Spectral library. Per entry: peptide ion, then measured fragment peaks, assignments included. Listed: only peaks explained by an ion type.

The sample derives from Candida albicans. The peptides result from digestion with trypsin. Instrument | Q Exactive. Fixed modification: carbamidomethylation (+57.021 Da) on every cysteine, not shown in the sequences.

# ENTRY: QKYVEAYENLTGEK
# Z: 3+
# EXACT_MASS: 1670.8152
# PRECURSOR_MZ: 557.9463
m/z (Th)  Intensity  ion
120.081  25  b2-H2O++
129.102  67  y1-H2O+
130.086  18  y1-NH3+
136.076  100  Y immonium
147.112  24  y1+
159.076  9  internal TG
187.143  9  internal LT-CO
200.139  12  internal NL-CO
215.139  16  internal LT
228.134  8  internal NL
235.107  7  internal AY
240.134  17  b2-NH3+
258.144  11  y2-H2O+
288.118  10  internal TGE
293.113  8  internal YE
333.177  29  y3+
403.195  8  b3-NH3+
434.225  47  y4+
547.312  20  y5+
644.324  14  y6-NH3+
661.349  62  y6+
701.359  37  b6-H2O+
772.384  39  y13++
790.392  69  y7+
864.434  16  b7-H2O+
953.467  19  y8+
1024.478  17  y9+
Certainty: 0.99